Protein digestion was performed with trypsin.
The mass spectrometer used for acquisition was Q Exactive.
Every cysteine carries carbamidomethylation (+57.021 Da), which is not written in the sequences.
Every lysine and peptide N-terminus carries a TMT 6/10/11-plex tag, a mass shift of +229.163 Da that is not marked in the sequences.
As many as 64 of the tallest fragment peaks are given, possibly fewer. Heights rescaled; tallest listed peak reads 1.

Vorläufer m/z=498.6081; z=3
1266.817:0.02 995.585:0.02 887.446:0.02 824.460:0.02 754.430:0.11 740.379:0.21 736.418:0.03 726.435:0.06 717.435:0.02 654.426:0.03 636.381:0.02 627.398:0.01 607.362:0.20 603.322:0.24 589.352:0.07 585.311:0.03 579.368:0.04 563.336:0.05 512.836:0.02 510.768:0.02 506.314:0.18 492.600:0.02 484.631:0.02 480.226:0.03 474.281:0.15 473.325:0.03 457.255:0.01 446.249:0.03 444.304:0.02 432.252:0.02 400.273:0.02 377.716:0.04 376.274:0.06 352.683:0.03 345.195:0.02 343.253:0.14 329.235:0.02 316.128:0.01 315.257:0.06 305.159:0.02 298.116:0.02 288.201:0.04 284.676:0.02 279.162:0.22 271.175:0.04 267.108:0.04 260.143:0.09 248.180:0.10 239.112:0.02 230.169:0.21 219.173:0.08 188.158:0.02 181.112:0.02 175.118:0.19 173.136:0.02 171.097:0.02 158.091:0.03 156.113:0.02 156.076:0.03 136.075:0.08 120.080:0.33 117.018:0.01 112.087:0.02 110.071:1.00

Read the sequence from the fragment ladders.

The precursor at m/z 498.6081, charge 3+, has a neutral mass of 1492.802 Da.

In the y series, reading runs from the C-terminus and begins at water plus a proton (19.018):
y1 175.118: +156.100 = R
y2 288.201: +113.083 = L/I
y3 474.281: +186.080 = W
y4 603.322: +129.041 = E
y5 740.379: +137.057 = H
y6 887.446: +147.067 = F
From the last y ion up to MH+: 606.36 = an unresolved gap

Here is the b series, read from the N-terminus and starting from a proton (1.007):
b1 343.253: +342.246 = L/I with the terminal +229.16
b2 506.314: +163.061 = Y
b3 607.362: +101.048 = T
b4 754.430: +147.068 = F

Sequence matched: LYTFHEWIR (theoretical mass 1492.803 Da). The mass differences alone cannot distinguish L from I.

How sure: 0.99
Peak annotations:
175.12,y1
288.20,y2
474.28,y3
603.32,y4
740.38,y5
887.45,y6
343.25,b1
506.31,b2
607.36,b3
754.43,b4
446.25,b5++
510.77,b6++
158.09,y1-NH3
271.18,y2-NH3
457.26,y3-NH3
585.31,y4-H2O
589.35,b3-H2O
736.42,b4-H2O
315.26,a1
579.37,a3
726.44,a4
492.60,precursor-H2O+++
239.11,internal HE-CO
267.11,internal HE
298.12,internal EW-H2O
316.13,internal EW
110.07,immonium H
112.09,immonium R-NH3
120.08,immonium F
136.08,immonium Y
230.17,tag ion